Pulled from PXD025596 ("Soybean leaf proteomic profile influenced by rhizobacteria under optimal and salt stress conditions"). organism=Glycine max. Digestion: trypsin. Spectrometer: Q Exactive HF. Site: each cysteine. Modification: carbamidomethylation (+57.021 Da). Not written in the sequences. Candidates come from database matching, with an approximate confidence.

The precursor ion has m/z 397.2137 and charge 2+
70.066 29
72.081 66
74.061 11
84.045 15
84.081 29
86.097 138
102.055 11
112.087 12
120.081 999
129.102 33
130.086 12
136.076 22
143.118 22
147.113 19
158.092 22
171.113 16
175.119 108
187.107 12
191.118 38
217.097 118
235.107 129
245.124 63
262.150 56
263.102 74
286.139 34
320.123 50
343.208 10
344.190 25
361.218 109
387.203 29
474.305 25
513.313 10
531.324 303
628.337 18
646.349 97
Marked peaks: 175.119 y(1) +R, 262.150 y(2) +S, 361.218 y(3) +V, 474.305 y(4) +L, 531.324 y(5) +G, 646.349 y(6) +D, 263.102 b(2) +FD, 320.123 b(3) +G, 158.092 y(1)-NH3, 245.124 y(2)-NH3, 343.208 y(3)-H2O, 344.190 y(3)-NH3, 513.313 y(5)-H2O, 628.337 y(6)-H2O, 235.107 a(2), 143.118 internal-GL-CO, 171.113 internal-GL, 187.107 internal-VS, 286.139 internal-DGL, 72.081 V immonium, 86.097 L/I immonium, 112.087 R-NH3 immonium, 120.081 F immonium
Rank 1: FDGLVSR
Certainty: very high
Runners-up: -
Mods: none
Molecular formula: C35H56N10O11
Calculated mass: 792.4130 Da
Matched intensity: 87%